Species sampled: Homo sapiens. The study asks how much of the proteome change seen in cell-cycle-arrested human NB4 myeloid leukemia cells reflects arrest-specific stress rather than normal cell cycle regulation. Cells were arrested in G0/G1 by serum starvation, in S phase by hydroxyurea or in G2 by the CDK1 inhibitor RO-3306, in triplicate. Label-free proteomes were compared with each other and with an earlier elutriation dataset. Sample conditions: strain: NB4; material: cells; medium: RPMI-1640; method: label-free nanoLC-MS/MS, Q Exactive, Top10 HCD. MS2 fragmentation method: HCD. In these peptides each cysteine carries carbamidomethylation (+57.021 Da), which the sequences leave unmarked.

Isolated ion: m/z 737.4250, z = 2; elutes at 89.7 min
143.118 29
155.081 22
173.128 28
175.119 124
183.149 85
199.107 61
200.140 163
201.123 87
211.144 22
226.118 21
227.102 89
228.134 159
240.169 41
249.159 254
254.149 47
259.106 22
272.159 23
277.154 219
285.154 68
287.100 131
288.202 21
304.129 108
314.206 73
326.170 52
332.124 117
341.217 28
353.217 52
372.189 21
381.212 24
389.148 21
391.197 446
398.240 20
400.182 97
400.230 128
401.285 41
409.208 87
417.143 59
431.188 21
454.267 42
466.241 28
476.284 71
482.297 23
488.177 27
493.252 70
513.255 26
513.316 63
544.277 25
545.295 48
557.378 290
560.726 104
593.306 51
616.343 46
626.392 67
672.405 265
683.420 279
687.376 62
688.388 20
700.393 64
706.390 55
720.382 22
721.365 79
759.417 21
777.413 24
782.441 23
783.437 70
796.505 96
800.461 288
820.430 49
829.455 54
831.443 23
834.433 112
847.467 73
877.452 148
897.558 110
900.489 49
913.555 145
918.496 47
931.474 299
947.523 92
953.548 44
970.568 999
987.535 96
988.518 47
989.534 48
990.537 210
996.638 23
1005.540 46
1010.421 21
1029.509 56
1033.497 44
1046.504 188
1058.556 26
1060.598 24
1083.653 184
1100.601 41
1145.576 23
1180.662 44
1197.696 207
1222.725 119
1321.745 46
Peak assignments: y1 +R 175.119, y2 +L 288.202, y3 +L 401.285, y5 +GV 557.378, y6 +N[+0.9840] 672.405, y7 +Q 800.461, y8 +L 913.555, y9 +G 970.568, y10 +I 1083.653, y11 +N 1197.696, b2 +YL 277.154, b3 +N 391.197, y7-NH3 783.437, y9-NH3 953.548, y11-NH3 1180.662, b5-NH3 544.277, a2 249.159, internal NIG 285.154, internal LNI 341.217, internal LNIG 398.240, internal QN[+0.9840]GV 400.182
Match: YLNIGLQN[+0.9840]GVLLR, very high, 99%
Precursor error: +0.2 ppm | Protein: Splicing factor 3B subunit 3 (SF3B3, Q15393) | Position in protein: 664-676 | Protein's organism: Homo sapiens